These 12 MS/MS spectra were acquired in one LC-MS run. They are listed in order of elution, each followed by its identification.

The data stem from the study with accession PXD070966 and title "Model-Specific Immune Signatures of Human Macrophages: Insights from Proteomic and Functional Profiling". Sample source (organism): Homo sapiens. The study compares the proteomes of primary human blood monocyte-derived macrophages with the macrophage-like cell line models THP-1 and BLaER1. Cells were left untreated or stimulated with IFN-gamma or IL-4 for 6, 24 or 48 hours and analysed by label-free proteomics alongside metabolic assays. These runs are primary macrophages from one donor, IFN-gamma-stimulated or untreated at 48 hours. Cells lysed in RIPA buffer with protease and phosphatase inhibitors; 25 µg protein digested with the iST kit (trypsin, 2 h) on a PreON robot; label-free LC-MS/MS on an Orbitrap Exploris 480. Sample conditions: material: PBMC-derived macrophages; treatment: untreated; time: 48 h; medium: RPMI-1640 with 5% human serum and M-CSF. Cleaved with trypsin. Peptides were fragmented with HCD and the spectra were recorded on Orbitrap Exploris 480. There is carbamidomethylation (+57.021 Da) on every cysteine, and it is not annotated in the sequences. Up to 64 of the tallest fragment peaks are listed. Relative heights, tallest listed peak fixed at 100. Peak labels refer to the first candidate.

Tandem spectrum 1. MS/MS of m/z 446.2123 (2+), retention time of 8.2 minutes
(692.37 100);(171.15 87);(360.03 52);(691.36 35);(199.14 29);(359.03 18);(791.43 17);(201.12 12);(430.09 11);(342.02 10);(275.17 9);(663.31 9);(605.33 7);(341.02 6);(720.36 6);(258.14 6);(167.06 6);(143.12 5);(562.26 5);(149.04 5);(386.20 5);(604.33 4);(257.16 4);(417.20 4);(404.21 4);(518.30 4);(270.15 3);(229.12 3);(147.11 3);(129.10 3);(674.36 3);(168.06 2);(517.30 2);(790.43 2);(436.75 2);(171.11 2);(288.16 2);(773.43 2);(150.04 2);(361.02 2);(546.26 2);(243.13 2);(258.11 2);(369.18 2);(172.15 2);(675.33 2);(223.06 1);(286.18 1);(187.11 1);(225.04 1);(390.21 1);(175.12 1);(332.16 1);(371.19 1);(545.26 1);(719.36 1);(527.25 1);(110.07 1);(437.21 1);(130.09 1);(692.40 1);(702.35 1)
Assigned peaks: [(175.12, "y1 +R"), (390.21, "y3 +QS"), (562.26, "y5 +GD"), (663.31, "y6 +T"), (332.16, "y6++"), (229.12, "b2 +DL"), (369.18, "b4-H2O"), (201.12, "a2"), (437.21, "parent-H2O++")]
Ranking:
* DLTGDQSR - highly likely, 90%
Share of listed intensity explained: 7%; Backbone bonds with an ion: 4 of 7; Organism: Homo sapiens; Residues the ladder does not order: D1-L2, G4-D5, Q6-S7

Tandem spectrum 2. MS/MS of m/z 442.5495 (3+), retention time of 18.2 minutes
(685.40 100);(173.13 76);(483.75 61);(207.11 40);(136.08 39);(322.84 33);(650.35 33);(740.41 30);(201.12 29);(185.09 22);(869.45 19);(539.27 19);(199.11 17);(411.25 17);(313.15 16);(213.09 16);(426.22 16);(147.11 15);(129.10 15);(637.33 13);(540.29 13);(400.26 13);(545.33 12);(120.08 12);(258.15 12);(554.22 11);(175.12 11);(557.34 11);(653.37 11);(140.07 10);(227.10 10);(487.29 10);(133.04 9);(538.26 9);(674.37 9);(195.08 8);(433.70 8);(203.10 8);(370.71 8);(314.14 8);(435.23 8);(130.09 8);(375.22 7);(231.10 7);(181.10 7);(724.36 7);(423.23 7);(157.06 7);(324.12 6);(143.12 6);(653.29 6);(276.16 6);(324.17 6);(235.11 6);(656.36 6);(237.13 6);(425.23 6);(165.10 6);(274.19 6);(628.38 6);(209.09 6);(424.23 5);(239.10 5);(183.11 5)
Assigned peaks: [(175.12, "y1 +R"), (274.19, "y2 +V"), (411.25, "y3 +H"), (540.29, "y4 +E"), (653.37, "y5 +L"), (740.41, "y6 +S"), (370.71, "y6++"), (869.45, "y7 +E"), (435.23, "y7++"), (483.75, "y8++ +P"), (322.84, "y8+++"), (231.10, "b2 +ET"), (426.22, "y7-H2O++"), (539.27, "y9-H2O++"), (213.09, "b2-H2O"), (203.10, "a2"), (314.14, "internal PES")]
Ranking:
* ETEPESLEHVR - almost certain, 99%
Share of listed intensity explained: 29%; Backbone bonds with an ion: 9 of 10; Organism: Homo sapiens; Residues the ladder does not order: E1-T2
Likely interfering peptide: CSVDFTR [z=2] - y3 423.23, y4 538.26, y5 637.33, y6 724.36

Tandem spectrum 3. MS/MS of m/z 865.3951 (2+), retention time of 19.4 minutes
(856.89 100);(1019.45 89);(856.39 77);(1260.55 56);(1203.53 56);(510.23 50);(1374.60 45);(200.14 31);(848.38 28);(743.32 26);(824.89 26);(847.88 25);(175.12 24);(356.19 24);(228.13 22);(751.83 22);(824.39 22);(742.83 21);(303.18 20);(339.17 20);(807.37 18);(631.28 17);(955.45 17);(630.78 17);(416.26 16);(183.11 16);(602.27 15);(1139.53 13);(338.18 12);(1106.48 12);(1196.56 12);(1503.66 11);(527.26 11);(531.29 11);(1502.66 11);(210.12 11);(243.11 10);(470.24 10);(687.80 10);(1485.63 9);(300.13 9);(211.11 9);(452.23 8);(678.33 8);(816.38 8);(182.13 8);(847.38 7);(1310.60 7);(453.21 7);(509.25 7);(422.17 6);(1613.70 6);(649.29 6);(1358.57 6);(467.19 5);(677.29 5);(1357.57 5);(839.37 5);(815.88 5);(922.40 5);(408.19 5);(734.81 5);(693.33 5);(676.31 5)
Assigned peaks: [(175.12, "y1 +R"), (303.18, "y2 +Q"), (416.26, "y3 +I"), (531.29, "y4 +D"), (678.33, "y5 +M(ox)"), (807.37, "y6 +E"), (922.40, "y7 +D"), (1019.45, "y8 +P"), (510.23, "y8++"), (1106.48, "y9 +S"), (1203.53, "y10 +P"), (602.27, "y10++"), (1260.55, "y11 +G"), (630.78, "y11++"), (1374.60, "y12 +N"), (687.80, "y12++"), (1502.66, "y13 +Q"), (751.83, "y13++"), (228.13, "b2 +QV"), (356.19, "b3 +Q"), (470.24, "b4 +N"), (527.26, "b5 +G"), (955.45, "y8-CH4SO"), (1139.53, "y10-CH4SO"), (1196.56, "y11-CH4SO"), (1310.60, "y12-CH4SO"), (1357.57, "y12-NH3"), (1485.63, "y13-NH3"), (742.83, "y13-H2O++"), (743.32, "y13-NH3++"), (210.12, "b2-H2O"), (211.11, "b2-NH3"), (338.18, "b3-H2O"), (339.17, "b3-NH3"), (452.23, "b4-H2O"), (453.21, "b4-NH3"), (509.25, "b5-H2O"), (693.33, "b7-H2O"), (200.14, "a2"), (856.39, "parent-H2O++"), (856.89, "parent-NH3++"), (243.11, "internal QN"), (300.13, "internal QNG"), (631.28, "y11++ M+1"), (1358.57, "y12-NH3 M+1"), (1503.66, "y13 M+1")]
Ranking:
* QVQNGPSPDEM(ox)DIQR - almost certain, 99%
Share of listed intensity explained: 84%; Backbone bonds with an ion: 13 of 14; Organism: Homo sapiens; Residues the ladder does not order: Q1-V2

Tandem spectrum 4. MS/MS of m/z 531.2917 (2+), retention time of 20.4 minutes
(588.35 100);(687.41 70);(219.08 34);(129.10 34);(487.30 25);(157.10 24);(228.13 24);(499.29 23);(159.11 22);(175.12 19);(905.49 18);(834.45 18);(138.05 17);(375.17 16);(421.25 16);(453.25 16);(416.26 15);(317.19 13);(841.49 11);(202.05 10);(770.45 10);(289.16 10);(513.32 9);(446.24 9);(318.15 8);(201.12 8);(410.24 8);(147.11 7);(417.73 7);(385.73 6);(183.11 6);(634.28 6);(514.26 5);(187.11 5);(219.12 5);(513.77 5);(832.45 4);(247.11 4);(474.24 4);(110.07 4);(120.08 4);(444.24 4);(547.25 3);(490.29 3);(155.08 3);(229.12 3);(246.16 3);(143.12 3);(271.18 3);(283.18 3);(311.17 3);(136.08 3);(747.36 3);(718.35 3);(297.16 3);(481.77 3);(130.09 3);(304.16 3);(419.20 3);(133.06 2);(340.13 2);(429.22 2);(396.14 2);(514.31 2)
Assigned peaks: [(175.12, "y1 +R"), (246.16, "y2 +A"), (317.19, "y3 +A"), (416.26, "y4 +V"), (487.30, "y5 +A"), (588.35, "y6 +T"), (687.41, "y7 +V"), (834.45, "y8 +M(ox)"), (417.73, "y8++"), (905.49, "y9 +A"), (453.25, "y9++"), (157.10, "b2 +GV"), (228.13, "b3 +A"), (375.17, "b4 +M(ox)"), (474.24, "b5 +V"), (770.45, "y8-CH4SO"), (385.73, "y8-CH4SO++"), (841.49, "y9-CH4SO"), (421.25, "y9-CH4SO++"), (444.24, "y9-H2O++"), (311.17, "b4-CH4SO"), (410.24, "b5-CH4SO"), (129.10, "a2"), (446.24, "a5"), (499.29, "parent-CH4SO++"), (183.11, "internal VT-H2O"), (201.12, "internal VT"), (219.08, "internal AM(ox)"), (219.12, "internal M(ox)V-CO"), (247.11, "internal M(ox)V"), (318.15, "internal VAM(ox)"), (419.20, "internal AM(ox)VT")]
Ranking:
* GVAM(ox)VTAVAAR - almost certain, 99%
Share of listed intensity explained: 78%; Backbone bonds with an ion: 9 of 10; Organism: Homo sapiens; Residues the ladder does not order: G1-V2

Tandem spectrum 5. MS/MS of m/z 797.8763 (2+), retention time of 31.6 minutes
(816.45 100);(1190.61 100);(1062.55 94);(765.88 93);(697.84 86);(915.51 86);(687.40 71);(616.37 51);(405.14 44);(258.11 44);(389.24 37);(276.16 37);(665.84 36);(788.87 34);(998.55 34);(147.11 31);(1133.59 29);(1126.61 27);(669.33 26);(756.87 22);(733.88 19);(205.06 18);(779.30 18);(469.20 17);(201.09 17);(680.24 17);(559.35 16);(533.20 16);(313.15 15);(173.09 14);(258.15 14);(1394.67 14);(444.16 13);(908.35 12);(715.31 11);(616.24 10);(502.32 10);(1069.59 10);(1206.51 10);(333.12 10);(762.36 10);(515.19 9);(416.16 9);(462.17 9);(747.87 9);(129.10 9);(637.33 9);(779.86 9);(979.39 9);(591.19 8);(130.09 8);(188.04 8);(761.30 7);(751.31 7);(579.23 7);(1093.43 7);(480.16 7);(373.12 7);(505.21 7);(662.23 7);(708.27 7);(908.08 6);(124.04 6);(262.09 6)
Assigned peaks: [(147.11, "y1 +K"), (276.16, "y2 +E"), (389.24, "y3 +L"), (502.32, "y4 +L"), (559.35, "y5 +G"), (616.37, "y6 +G"), (687.40, "y7 +A"), (816.45, "y8 +E"), (915.51, "y9 +V"), (1062.55, "y10 +M(ox)"), (1133.59, "y11 +A"), (1190.61, "y12 +G"), (669.33, "y13++ +M(ox)"), (1394.67, "y14 +G"), (697.84, "y14++"), (762.36, "y15++ +E"), (201.09, "b2 +AE"), (258.11, "b3 +G"), (405.14, "b4 +M(ox)"), (462.17, "b5 +G"), (533.20, "b6 +A"), (680.24, "b7 +M(ox)"), (779.30, "b8 +V"), (908.35, "b9 +E"), (979.39, "b10 +A"), (1093.43, "b12 +GG"), (1206.51, "b13 +L"), (129.10, "y1-H2O"), (130.09, "y1-NH3"), (258.15, "y2-H2O"), (998.55, "y10-CH4SO"), (1069.59, "y11-CH4SO"), (1126.61, "y12-CH4SO"), (637.33, "y13-CH4SO++"), (665.84, "y14-CH4SO++"), (444.16, "b5-H2O"), (469.20, "b6-CH4SO"), (515.19, "b6-H2O"), (616.24, "b7-CH4SO"), (662.23, "b7-H2O"), (715.31, "b8-CH4SO"), (761.30, "b8-H2O"), (173.09, "a2"), (505.21, "a6"), (751.31, "a8"), (765.88, "parent-CH4SO++"), (788.87, "parent-H2O++"), (205.06, "internal GM(ox)"), (262.09, "internal GM(ox)G"), (333.12, "internal GM(ox)GA")]
Ranking:
* AEGM(ox)GAM(ox)VEAGGLLEK - almost certain, 99%
Share of listed intensity explained: 91%; Backbone bonds with an ion: 15 of 15; Organism: Homo sapiens; Residues the ladder does not order: none

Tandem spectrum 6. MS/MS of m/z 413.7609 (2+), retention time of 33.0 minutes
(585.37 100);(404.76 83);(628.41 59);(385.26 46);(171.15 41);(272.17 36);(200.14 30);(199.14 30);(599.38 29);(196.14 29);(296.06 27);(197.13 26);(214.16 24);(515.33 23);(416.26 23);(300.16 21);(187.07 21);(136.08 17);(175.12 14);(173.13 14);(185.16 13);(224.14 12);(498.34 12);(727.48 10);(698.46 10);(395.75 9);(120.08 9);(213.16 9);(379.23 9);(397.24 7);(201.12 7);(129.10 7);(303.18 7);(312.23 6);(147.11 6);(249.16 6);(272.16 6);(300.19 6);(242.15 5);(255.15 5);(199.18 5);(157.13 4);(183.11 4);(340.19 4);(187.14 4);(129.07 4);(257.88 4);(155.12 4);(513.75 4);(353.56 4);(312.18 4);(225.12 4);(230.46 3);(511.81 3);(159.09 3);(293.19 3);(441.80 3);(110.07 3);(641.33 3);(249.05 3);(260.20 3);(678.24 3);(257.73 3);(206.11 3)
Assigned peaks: [(175.12, "y1 +R"), (272.17, "y2 +P"), (385.26, "y3 +L"), (498.34, "y4 +I"), (585.37, "y5 +S"), (293.19, "y5++"), (698.46, "y6 +L"), (242.15, "b2 +QL"), (255.15, "y2-NH3"), (224.14, "b2-H2O"), (225.12, "b2-NH3"), (214.16, "a2"), (404.76, "parent-H2O++")]
Ranking:
* QLSILPR - almost certain, 98%
Share of listed intensity explained: 38%; Backbone bonds with an ion: 6 of 6; Residues the ladder does not order: none
Likely interfering peptide: VVLVLAGR [z=2] - b2 199.14, y3 303.18, b3 312.23, y4 416.26, y5 515.33, y6 628.41, y7 727.48

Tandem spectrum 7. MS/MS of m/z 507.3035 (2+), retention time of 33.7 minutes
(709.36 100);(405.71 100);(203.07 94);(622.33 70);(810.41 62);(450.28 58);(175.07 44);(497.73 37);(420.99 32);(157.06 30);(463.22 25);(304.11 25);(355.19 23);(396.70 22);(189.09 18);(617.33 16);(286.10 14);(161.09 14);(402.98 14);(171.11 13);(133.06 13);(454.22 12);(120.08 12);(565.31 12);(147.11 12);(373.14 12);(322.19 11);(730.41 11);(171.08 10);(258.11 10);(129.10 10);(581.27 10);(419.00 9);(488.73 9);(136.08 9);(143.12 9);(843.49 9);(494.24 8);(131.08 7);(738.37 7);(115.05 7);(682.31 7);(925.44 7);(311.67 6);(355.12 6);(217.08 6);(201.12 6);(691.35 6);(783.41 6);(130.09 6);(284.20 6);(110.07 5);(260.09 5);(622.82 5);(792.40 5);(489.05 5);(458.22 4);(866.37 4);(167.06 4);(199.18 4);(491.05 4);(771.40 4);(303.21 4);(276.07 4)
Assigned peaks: [(147.11, "y1 +K"), (617.33, "y7"), (730.41, "y8 +L"), (843.49, "y9 +L"), (171.11, "b2 +VA"), (284.20, "b3 +L"), (129.10, "y1-H2O"), (130.09, "y1-NH3"), (143.12, "a2")]
Ranking:
* VALLGDAAVGK - highly likely, 90%
Share of listed intensity explained: 8%; Backbone bonds with an ion: 4 of 10; Organism: Homo sapiens; Residues the ladder does not order: V1-A2, G5-G10
Likely interfering peptide: SDTSGDFRK [z=2] - b2 203.07, y2 303.21, b3 304.11, y3 450.28, y4 565.31, y5 622.33, y6 709.36, y7 810.41, b8 866.37, y8 925.44

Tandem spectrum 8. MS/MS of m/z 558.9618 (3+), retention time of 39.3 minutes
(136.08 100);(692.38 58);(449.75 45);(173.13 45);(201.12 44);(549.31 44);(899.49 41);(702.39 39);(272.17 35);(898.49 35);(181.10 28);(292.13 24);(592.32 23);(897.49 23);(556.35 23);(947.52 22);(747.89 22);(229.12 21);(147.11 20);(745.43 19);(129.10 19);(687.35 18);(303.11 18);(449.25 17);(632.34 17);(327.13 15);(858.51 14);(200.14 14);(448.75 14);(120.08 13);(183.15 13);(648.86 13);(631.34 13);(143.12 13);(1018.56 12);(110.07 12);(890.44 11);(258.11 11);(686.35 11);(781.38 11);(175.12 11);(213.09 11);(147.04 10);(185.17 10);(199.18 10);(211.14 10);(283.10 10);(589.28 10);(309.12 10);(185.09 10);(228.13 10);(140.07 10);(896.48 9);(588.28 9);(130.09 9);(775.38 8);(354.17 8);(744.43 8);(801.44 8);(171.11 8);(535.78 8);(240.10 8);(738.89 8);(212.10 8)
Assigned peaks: [(147.11, "y1 +K"), (535.78, "y9++"), (592.32, "y10++ +L"), (648.86, "y11++ +I"), (692.38, "y12++ +S"), (292.13, "b2 +YQ"), (129.10, "y1-H2O"), (130.09, "y1-NH3"), (747.89, "y13-NH3++"), (110.07, "imm(H)"), (136.08, "imm(Y)")]
Ranking:
* YQSILENHLTESIK - highly likely, 90%
Share of listed intensity explained: 25%; Backbone bonds with an ion: 5 of 13; Organism: Homo sapiens; Residues the ladder does not order: Y1-Q2, E6-I13

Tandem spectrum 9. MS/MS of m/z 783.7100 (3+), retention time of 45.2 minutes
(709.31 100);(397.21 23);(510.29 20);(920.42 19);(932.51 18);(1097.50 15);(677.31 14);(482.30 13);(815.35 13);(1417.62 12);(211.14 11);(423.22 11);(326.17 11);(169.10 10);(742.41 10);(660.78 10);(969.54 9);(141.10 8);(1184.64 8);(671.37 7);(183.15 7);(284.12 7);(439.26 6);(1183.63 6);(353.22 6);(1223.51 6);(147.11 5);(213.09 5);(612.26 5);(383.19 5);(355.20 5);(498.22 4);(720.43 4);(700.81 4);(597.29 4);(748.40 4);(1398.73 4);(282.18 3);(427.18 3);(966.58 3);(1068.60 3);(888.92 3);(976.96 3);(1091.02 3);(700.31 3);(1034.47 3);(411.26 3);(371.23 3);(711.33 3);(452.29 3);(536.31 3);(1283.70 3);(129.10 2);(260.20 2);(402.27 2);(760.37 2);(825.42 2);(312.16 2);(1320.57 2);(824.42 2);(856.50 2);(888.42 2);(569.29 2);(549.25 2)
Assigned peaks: [(147.11, "y1 +K"), (1223.51, "y10"), (612.26, "y10++"), (1320.57, "y11 +P"), (660.78, "y11++"), (1417.62, "y12 +P"), (709.31, "y12++"), (815.35, "y14++ +PD"), (920.42, "y16++ +PI"), (976.96, "y17++ +I"), (1034.47, "y18++ +D"), (1091.02, "y19++ +L"), (169.10, "b2 +AP"), (282.18, "b3 +L"), (397.21, "b4 +D"), (510.29, "b5 +I"), (720.43, "b7 +PI"), (932.51, "b9 +PD"), (129.10, "y1-H2O"), (677.31, "y12-CH4SO++"), (700.31, "y12-H2O++"), (888.42, "y16-CH4SO++"), (141.10, "a2"), (482.30, "a5"), (183.15, "internal PL-CO"), (211.14, "internal PL"), (213.09, "internal PD"), (326.17, "internal PLD"), (423.22, "internal PIPD"), (439.26, "internal PLDI"), (536.31, "internal PLDIP"), (700.81, "y12-H2O++ M+1"), (888.92, "y16-CH4SO++ M+1")]
Ranking:
* APLDIPIPDPPPKDDEM(ox)ETDK - highly likely, 90%
Share of listed intensity explained: 73%; Backbone bonds with an ion: 9 of 20; Organism: Homo sapiens; Residues the ladder does not order: A1-P2, P6-I7, P8-D9, P12-D20
Likely interfering peptide: APDVDVNIAGPDAALK [z=2] - y2 260.20, b3 284.12, b4 383.19, y4 402.27, b5 498.22, b6 597.29, y7 671.37, b7 711.33, y8 742.41, b8 824.42, y10 969.54, y11 1068.60, y12 1183.63

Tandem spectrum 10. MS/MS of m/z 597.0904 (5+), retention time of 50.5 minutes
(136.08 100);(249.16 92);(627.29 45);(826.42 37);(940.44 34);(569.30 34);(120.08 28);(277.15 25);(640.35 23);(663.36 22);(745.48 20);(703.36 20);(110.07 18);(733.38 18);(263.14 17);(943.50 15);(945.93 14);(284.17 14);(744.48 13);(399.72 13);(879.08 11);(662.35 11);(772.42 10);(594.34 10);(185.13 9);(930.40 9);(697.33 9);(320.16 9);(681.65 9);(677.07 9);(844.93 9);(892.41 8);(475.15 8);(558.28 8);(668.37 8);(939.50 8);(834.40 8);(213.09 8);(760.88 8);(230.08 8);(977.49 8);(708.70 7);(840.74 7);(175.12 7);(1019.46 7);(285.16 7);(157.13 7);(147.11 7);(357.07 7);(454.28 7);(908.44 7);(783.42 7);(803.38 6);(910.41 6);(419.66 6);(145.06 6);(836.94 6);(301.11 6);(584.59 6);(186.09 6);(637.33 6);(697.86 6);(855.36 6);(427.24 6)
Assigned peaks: [(147.11, "y1 +K"), (284.17, "y2 +H"), (454.28, "y4 +AV"), (569.30, "y5 +D"), (285.16, "y5++"), (668.37, "y6 +V"), (943.50, "y9 +GAF"), (703.36, "y13++"), (760.88, "y14++ +D"), (834.40, "y15++ +M(ox)"), (940.44, "y17++ +PD"), (627.29, "y17+++"), (681.65, "y18+++ +Y"), (840.74, "y23+++"), (277.15, "b2 +YI"), (826.42, "b8"), (939.50, "b9 +L"), (908.44, "y17-CH4SO++"), (249.16, "a2"), (157.13, "internal IA-CO"), (185.13, "internal IA"), (186.09, "internal AN"), (213.09, "internal PD"), (475.15, "internal PDM(ox)D"), (110.07, "imm(H)"), (120.08, "imm(F)"), (136.08, "imm(Y)")]
Ranking:
* YIANLGHGLYPDM(ox)DPEHVGAFVDAVHK - almost certain, 99%
Share of listed intensity explained: 62%; Backbone bonds with an ion: 14 of 26; Organism: Homo sapiens; Residues the ladder does not order: Y1-I2, A3-N4, L5-G8, P11-D12, P15-V18, G19-F21, A24-V25

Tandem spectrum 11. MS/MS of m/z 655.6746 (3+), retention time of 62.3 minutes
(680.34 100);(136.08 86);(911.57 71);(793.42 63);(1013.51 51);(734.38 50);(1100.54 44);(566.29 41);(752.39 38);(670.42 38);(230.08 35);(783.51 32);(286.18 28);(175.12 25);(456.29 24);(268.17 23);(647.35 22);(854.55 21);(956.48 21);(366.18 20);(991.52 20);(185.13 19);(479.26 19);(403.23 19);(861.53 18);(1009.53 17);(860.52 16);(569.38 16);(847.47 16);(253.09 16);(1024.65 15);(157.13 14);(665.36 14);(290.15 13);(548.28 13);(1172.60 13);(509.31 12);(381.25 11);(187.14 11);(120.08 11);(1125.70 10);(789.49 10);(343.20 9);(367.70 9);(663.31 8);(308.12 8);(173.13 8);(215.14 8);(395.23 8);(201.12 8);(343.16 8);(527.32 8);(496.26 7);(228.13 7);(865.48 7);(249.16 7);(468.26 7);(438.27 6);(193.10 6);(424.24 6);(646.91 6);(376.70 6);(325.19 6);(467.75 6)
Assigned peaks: [(175.12, "y1 +R"), (290.15, "y2 +D"), (403.23, "y3 +L"), (680.34, "y5 +NY"), (793.42, "y6 +I"), (956.48, "y7 +Y"), (1013.51, "y8 +G"), (1100.54, "y9 +S"), (253.09, "b2 +DH"), (366.18, "b3 +L"), (479.26, "b4 +L"), (566.29, "b5 +S"), (665.36, "b6 +V"), (752.39, "b7 +S"), (376.70, "b7++"), (865.48, "b8 +L"), (1009.53, "b10 +SG"), (1172.60, "b11 +Y"), (663.31, "y5-NH3"), (548.28, "b5-H2O"), (647.35, "b6-H2O"), (734.38, "b7-H2O"), (367.70, "b7-H2O++"), (847.47, "b8-H2O"), (424.24, "b8-H2O++"), (467.75, "b9-H2O++"), (991.52, "b10-H2O"), (496.26, "b10-H2O++"), (173.13, "internal LS-CO"), (201.12, "internal LS"), (228.13, "internal IN"), (308.12, "internal SGY"), (136.08, "imm(Y)")]
Ranking:
* DHLLSVSLSGYINYLDR - almost certain, 99%
Share of listed intensity explained: 61%; Backbone bonds with an ion: 14 of 16; Organism: Homo sapiens; Residues the ladder does not order: D1-H2, N13-Y14
Likely interfering peptide: ALTLGALTLPLAR [z=2] - b2 185.13, b3 286.18, y4 456.29, b6 527.32, y5 569.38, y6 670.42, y7 783.51, y8 854.55, y9 911.57, y10 1024.65, y11 1125.70

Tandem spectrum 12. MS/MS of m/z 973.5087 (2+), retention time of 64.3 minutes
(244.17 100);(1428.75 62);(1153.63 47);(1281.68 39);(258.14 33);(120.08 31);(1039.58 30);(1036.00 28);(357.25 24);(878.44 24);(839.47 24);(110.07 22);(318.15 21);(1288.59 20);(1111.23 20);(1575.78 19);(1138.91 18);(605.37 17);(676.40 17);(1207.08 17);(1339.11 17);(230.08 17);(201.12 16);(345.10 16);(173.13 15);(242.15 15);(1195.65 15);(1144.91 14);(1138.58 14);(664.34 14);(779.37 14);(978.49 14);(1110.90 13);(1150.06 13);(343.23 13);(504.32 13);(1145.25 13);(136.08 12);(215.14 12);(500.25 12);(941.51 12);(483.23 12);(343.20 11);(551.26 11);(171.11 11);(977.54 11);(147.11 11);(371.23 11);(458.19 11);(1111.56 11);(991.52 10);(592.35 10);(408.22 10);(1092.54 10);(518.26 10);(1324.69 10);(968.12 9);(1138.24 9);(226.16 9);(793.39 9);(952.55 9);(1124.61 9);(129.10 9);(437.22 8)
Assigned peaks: [(147.11, "y1 +K"), (244.17, "y2 +P"), (357.25, "y3 +L"), (504.32, "y4 +F"), (605.37, "y5 +T"), (676.40, "y6 +A"), (839.47, "y7 +Y"), (952.55, "y8 +L"), (1039.58, "y9 +S"), (1153.63, "y10 +N"), (1281.68, "y11 +Q"), (1428.75, "y12 +F"), (1575.78, "y13 +M(ox)"), (201.12, "b2 +SI"), (258.14, "b3 +G"), (371.23, "b4 +L"), (518.26, "b5 +M(ox)"), (793.39, "b7 +FQ"), (129.10, "y1-H2O"), (226.16, "y2-H2O"), (500.25, "b5-H2O"), (173.13, "a2"), (343.23, "a4"), (941.51, "parent-CH4SO++"), (171.11, "internal IG"), (318.15, "internal GLM(ox)"), (483.23, "internal YATF"), (120.08, "imm(F)"), (136.08, "imm(Y)")]
Ranking:
* SIGLM(ox)FQNSLYATFLPK - almost certain, 99%
Share of listed intensity explained: 57%; Backbone bonds with an ion: 15 of 16; Organism: Homo sapiens; Residues the ladder does not order: S1-I2